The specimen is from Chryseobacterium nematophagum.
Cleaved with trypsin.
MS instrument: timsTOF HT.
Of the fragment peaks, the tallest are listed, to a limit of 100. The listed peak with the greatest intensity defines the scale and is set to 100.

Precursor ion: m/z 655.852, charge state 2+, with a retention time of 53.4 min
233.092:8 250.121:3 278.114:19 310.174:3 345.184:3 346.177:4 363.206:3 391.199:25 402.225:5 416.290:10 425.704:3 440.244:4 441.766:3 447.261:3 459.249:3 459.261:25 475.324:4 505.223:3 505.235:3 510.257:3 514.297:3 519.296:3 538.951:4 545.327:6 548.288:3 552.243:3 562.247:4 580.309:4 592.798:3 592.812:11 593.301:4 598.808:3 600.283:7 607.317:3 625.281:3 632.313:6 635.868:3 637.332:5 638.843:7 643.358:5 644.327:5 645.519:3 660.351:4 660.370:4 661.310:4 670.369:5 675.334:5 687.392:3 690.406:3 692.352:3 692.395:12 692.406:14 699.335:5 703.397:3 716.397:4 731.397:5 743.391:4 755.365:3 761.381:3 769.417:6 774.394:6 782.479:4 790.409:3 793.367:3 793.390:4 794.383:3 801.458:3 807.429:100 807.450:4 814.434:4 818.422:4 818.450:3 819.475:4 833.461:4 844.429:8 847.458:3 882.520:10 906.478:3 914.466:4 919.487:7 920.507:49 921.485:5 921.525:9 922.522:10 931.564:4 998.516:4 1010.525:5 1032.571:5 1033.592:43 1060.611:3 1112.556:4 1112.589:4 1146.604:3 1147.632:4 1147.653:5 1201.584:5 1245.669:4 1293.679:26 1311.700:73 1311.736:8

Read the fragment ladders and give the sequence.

The neutral mass is 1309.689 Da for the 2+ precursor at m/z 655.852.

y series, read from the C-terminus, beginning at water plus a proton (19.018):
y ion 416.290: +397.272 = residues left unassigned
y ion 545.327: +129.037 = E
y ion 692.395: +147.068 = F
y ion 807.429: +115.034 = D
y ion 920.507: +113.078 = L/I
y ion 1033.592: +113.085 = L/I
y ion 1147.632: +114.040 = N
How far from the last y ion to MH+? 163.06 = Y

We read the b series from the N-terminus, starting from a proton (1.007):
b2 278.114: +277.107 = a gap (could be N + Y, in either order)
b3 391.199: +113.085 = L/I

Putting the steps together: YNLLDFE<gap 397.272>. This is not a full sequence. L = Leu or Ile.

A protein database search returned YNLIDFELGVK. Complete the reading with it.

397.272 = LGVK (calculated 397.269)
The whole peptide comes to 1309.692 Da, against 1309.689 measured.

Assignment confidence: 99%
Ions assigned: {"250.12": "a2", "278.11": "b2", "363.21": "a3", "391.20": "b3", "416.29": "y4", "545.33": "y5", "692.40": "y6", "790.41": "y7-NH3", "807.43": "y7", "920.51": "y8", "1033.59": "y9", "1146.60": "b10-H2O", "1147.63": "y10"}